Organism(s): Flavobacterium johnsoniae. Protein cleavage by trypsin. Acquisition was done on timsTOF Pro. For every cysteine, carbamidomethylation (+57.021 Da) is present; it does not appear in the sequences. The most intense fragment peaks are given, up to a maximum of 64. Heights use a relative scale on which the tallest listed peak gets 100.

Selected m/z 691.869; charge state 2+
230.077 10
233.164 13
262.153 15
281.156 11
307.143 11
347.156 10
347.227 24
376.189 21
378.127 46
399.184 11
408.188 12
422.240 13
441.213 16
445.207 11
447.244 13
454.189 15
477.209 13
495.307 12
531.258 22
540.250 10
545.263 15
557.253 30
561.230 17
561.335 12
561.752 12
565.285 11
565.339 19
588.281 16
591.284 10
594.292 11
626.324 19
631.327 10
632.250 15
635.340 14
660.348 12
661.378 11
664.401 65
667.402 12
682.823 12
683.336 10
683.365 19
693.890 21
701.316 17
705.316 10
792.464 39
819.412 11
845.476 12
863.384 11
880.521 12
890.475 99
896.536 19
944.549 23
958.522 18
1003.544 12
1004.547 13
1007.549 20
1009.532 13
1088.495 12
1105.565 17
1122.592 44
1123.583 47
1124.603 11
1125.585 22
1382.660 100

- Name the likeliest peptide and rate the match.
  IFDNTQVAFSLK (99%)

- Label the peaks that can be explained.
  664.401 = y6 | 1122.592 = y10 | 792.464 = y7 | 347.227 = y3 | 376.189 = b3 | 1007.549 = y9 | 565.339 = y5 | 683.365 = precursor-NH3^2 | 626.324 = y11-H2O^2 | 1105.565 = y10-NH3 | 701.316 = b6-H2O | 635.340 = y11^2 | 233.164 = a2 | 591.284 = b5

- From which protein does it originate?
  L-proline dehydrogenase (SAMN05444388_11539, A0A1M6TKJ6), residues 4 to 15 (not unique: other genes encoding it, 1).